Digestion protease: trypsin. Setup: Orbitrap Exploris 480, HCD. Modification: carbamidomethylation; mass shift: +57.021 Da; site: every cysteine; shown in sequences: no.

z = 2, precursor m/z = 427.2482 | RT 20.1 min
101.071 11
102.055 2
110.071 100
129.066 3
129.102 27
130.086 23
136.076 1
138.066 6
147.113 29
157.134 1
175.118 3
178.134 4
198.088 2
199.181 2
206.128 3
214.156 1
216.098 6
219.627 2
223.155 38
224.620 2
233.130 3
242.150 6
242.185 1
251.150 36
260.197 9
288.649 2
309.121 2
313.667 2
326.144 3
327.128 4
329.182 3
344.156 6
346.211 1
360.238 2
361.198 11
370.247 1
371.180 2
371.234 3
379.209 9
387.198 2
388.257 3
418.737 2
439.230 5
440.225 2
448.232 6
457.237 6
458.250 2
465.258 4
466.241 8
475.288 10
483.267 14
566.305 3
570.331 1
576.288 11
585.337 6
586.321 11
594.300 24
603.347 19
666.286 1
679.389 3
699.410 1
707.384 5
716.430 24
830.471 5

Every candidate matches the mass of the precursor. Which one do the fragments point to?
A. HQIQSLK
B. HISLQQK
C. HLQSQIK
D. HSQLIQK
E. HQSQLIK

Candidate C.

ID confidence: near certain
Interpreted peaks:
imm H 110.071
a2 223.155
b2 251.150
y1 147.113
y1-H2O 129.102
b5 594.300
y6 716.430
y1-NH3 130.086
y5 603.347
b5-H2O 576.288
b3-H2O 361.198
y5-NH3 586.321
imm Q 101.071
y4 475.288
b3 379.209
y2 260.197
b4 466.241
internal QSQ 344.156
internal QS 216.098
b4-H2O 448.232
internal LQ 242.150
y5-H2O 585.337
b6 707.384
internal QSQ-H2O 326.144
a6 679.389
internal LQS 329.182
y3 388.257
a5 566.305
b5-H2O 2+ 288.649
b4-H2O 2+ 224.620
internal QS-H2O 198.088
precursor-NH3 2+ 418.737
y6-NH3 699.410
y3-H2O 370.247
internal LQ-CO 214.156
y2-H2O 242.185